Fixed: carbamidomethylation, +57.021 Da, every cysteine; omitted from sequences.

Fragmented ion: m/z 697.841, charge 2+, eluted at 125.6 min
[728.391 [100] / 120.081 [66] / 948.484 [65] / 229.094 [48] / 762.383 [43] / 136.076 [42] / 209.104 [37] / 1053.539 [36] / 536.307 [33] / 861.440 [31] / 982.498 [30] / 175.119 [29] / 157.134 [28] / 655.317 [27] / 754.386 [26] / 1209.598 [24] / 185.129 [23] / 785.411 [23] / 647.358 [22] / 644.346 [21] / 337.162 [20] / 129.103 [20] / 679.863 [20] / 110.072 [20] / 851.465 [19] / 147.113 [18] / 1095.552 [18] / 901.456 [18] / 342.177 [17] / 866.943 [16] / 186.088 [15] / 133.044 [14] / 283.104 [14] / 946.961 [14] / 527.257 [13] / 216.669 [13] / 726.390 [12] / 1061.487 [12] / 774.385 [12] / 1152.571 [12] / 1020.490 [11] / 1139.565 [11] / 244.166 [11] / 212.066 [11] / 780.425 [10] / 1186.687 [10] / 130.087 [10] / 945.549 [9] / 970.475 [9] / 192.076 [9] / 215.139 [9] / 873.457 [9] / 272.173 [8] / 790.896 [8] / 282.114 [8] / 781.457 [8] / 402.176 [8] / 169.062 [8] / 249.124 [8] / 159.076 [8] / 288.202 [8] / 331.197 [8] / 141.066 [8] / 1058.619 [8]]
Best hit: ANGGFSVDMEVLR
Conf.: 0.99
PTMs: none
Calculated monoisotopic mass: 1393.6660 Da
Protein: Synapsin-1 (SYN1, P17600)
Position in protein: 157-169
Neutral mass: 1393.667 Da
Peak annotations:
- 120.08: F immonium
- 948.48: y8
- 229.09: NGG internal
- 762.38: y6
- 175.12: y1
- 1209.60: y11
- 647.36: y5
- 1095.55: y9
- 186.09: b2
- 283.10: b4-NH3
- 1152.57: y10
- 169.06: b2-NH3
- 288.20: y2

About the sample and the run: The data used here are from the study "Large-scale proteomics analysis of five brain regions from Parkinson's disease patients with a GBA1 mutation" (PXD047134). Sample source (organism): Homo sapiens. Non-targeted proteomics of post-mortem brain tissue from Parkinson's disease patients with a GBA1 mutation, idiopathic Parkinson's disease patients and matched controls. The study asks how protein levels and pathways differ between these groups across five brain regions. Recorded for this sample: material: brain tissue; clinical group: idiopathic Parkinson's disease. Digestion of the proteins employed trypsin. Note that the data were acquired on Q Exactive HF with HCD fragmentation.